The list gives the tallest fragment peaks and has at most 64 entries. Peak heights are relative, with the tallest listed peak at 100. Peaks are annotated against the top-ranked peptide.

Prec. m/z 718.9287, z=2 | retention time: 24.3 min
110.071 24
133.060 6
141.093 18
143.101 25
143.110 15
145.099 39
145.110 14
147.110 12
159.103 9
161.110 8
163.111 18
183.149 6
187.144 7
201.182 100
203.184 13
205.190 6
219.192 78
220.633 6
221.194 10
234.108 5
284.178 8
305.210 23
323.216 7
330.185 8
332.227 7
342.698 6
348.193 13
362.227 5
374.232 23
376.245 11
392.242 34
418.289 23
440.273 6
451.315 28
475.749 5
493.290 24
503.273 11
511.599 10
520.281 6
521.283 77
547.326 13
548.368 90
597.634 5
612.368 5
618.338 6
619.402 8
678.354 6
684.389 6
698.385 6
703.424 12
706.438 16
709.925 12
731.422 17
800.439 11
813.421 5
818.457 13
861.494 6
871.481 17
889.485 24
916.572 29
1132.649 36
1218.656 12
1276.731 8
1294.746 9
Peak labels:
y1+: 451.32
y2+: 548.37
y3+: 619.40
y4+: 706.44
y6+: 916.57
b1+: 392.24
b2+: 521.28
b3+: 618.34
b4+: 731.42
b5+: 818.46
b6+: 889.49
b2-H2O+: 503.27
b5-H2O+: 800.44
b6-H2O+: 871.48
a2+: 493.29
a4+: 703.42
a6+: 861.49
prec-H2O++: 709.93
whole tag: 305.21
Ranking:
#1 (itraq8)-SEPISAPK(itraq8) (99%)
Modifications: an iTRAQ 8-plex tag on the N-terminus and an iTRAQ 8-plex tag on K8
Formula: C50[13C]14H109N15[15N]2O19
Calculated mass: 1435.8496 Da
Precursor error: -4.7 ppm
Intensity explained: 41%
Protein's organism: Penaeus vannamei
Residues the ladder does not order: none

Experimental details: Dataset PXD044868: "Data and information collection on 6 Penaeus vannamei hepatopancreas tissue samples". The sample was taken from Penaeus vannamei. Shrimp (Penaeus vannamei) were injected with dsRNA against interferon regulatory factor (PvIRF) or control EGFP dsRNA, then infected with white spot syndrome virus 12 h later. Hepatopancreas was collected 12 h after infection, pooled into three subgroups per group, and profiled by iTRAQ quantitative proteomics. The sample: material: hepatopancreas; treatment: white spot syndrome virus infection; time: 12 h post infection. Digestion of the proteins employed trypsin. Analysis was carried out on Q Exactive HF.